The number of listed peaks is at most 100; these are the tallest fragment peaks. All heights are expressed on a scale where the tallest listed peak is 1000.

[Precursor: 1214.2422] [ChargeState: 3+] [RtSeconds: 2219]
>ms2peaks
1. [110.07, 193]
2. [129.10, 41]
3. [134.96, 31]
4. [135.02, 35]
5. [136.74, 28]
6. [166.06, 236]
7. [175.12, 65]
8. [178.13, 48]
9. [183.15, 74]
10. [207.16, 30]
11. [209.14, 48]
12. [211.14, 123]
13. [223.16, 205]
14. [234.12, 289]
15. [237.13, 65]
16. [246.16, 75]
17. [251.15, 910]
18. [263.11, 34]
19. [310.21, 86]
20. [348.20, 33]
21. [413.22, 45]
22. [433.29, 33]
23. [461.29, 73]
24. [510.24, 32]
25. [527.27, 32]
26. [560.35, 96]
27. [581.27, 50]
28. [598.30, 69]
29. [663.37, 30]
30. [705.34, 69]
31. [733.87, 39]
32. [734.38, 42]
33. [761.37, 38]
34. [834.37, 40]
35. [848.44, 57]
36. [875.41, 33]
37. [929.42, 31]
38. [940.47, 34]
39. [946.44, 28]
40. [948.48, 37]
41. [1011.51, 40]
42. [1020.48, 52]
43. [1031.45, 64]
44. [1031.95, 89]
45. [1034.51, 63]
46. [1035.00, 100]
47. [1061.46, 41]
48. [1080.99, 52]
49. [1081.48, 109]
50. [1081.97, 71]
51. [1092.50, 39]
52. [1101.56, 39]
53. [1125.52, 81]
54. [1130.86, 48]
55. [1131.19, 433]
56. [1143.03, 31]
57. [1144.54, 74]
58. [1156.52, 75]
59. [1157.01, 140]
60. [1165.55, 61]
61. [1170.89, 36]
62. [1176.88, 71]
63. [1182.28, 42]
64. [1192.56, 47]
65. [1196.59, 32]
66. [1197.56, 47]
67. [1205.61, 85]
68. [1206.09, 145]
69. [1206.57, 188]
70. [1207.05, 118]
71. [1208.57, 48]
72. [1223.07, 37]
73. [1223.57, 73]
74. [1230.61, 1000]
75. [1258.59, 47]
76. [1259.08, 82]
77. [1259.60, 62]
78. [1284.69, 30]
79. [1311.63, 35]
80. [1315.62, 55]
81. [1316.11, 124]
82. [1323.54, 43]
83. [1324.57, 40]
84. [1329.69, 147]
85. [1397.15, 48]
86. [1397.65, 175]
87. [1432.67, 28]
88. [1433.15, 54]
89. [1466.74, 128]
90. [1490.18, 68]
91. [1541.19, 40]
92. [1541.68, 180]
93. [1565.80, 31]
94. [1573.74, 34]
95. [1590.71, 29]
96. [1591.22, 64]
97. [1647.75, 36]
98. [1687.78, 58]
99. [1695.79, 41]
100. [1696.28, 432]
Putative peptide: LHPLVCNAYNADFDGDQMAVHVPLSVEAQMEAR
Match probability: 99%
Mods: none
Formula: C157H242N44O50S3
Calculated monoisotopic mass: 3639.6909 Da
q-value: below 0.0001
Protein's organism: Akkermansia muciniphila
Neutral mass: 3639.705 Da
Residues the ladder does not order: L1-H2, F13-D14, G15-D16, Q17-A19, P23-L24, S25-V26, A28-E31
Peak labels:
m/z 175.12: y1
m/z 246.16: y2
m/z 705.34: y6
m/z 834.37: y7
m/z 1020.48: y9
m/z 1230.61: y11
m/z 1329.69: y12
m/z 1466.74: y13
m/z 733.87: y13++
m/z 1565.80: y14
m/z 948.48: y17++
m/z 1034.51: y19++
m/z 1165.55: y21++
m/z 1223.07: y22++
m/z 1258.59: y23++
m/z 1315.62: y24++
m/z 1397.15: y25++
m/z 1432.67: y26++
m/z 1541.19: y28++
m/z 1590.71: y29++
m/z 1695.79: y31++
m/z 1130.86: y31+++
m/z 251.15: b2
m/z 348.20: b3
m/z 461.29: b4
m/z 560.35: b5
m/z 663.37: b6
m/z 848.44: b8
m/z 1011.51: b9
m/z 1196.59: b11
m/z 1311.63: b12
m/z 1156.52: b21++
m/z 1197.56: b22-NH3++
m/z 223.16: a2
m/z 433.29: a4
m/z 1208.57: prec-NH3+++
m/z 183.15: int. PL-CO
m/z 209.14: int. VH-CO
m/z 211.14: int. PL
m/z 237.13: int. VH
m/z 310.21: int. PLV
m/z 413.22: int. PLVC
m/z 527.27: int. PLVCN
m/z 598.30: int. PLVCNA
m/z 110.07: immonium H
m/z 734.38: y13++ 13C
m/z 1035.00: y19++ 13C
m/z 1223.57: y22++ 13C
m/z 1316.11: y24++ 13C
m/z 1591.22: y29++ 13C

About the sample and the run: Sample: Akkermansia muciniphila ATCC BAA-835. The digest was prepared with trypsin. Fragmentation by HCD; spectra measured on Orbitrap Exploris 480.